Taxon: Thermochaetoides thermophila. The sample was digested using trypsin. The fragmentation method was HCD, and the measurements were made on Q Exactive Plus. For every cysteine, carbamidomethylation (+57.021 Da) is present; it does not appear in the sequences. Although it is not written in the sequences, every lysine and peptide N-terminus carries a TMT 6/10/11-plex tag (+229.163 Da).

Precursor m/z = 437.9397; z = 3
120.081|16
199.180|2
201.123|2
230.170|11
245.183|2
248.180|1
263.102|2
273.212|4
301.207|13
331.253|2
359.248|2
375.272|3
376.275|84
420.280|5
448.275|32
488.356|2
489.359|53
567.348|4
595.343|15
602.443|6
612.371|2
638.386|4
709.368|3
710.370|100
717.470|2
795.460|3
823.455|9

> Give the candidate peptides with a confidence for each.
1. AFFDLLK (99%)

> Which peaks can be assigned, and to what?
y1+: 376.275
y2+: 489.359
y2++: 245.183
y3+: 602.443
y4+: 717.470
b1+: 301.207
b2+: 448.275
b3+: 595.343
b4+: 710.370
b5+: 823.455
y1-NH3+: 359.248
a1+: 273.212
a2+: 420.280
a3+: 567.348
a5+: 795.460
internal FD: 263.102
immonium F: 120.081
tag ion: 230.170

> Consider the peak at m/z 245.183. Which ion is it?
Ion: y2++. m/z: 245.183. Corresponds to the last 2 residues (LK), charge 2+.

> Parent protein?
Mitochondrial outer membrane protein porin (CTHT_0063120, G0SEB1, Chaetomium thermophilum), residues 126 to 132.

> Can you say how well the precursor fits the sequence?
The calculated m/z comes out at 437.9407, for an error of -2.4 ppm.